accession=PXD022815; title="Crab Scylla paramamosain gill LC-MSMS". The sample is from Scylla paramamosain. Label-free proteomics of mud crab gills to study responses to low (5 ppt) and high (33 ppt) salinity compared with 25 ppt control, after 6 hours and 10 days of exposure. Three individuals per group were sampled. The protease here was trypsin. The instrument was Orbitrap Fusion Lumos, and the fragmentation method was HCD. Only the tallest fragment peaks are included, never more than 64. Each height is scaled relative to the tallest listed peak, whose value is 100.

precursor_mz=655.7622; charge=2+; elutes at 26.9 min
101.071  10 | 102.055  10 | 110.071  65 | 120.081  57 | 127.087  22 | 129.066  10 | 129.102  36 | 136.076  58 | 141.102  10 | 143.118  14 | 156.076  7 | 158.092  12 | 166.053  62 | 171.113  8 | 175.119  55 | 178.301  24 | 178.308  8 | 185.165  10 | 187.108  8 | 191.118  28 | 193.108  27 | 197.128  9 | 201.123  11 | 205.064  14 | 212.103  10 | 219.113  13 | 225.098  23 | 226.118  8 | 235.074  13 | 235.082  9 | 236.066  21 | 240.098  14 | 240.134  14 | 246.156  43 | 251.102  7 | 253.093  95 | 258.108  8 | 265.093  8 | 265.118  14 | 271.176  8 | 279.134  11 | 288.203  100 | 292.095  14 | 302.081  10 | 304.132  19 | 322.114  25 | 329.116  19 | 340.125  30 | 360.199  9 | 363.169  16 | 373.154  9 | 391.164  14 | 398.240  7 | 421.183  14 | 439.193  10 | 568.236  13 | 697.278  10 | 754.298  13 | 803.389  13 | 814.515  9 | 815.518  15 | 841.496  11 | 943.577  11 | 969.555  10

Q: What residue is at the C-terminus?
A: M, that is, methionine.

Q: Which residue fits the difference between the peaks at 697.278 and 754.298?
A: Delta = 57.020; match: glycine (G) (residue mass 57.021).

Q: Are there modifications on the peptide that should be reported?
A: The answer is yes: oxidation on M11.

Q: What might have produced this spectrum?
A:
- DHSVEEGLDYM[Oxidation] (prob. 0.99)

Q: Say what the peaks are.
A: 166.053 -> y1; 329.116 -> y2; 253.093 -> b2; 340.125 -> b3; 439.193 -> b4; 568.236 -> b5; 697.278 -> b6; 754.298 -> b7; 265.118 -> y2-64; 235.082 -> b2-18; 322.114 -> b3-18; 421.183 -> b4-18; 225.098 -> a2; 102.055 -> E immonium; 110.071 -> H immonium; 136.076 -> Y immonium

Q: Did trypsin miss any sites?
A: Missed sites: 0.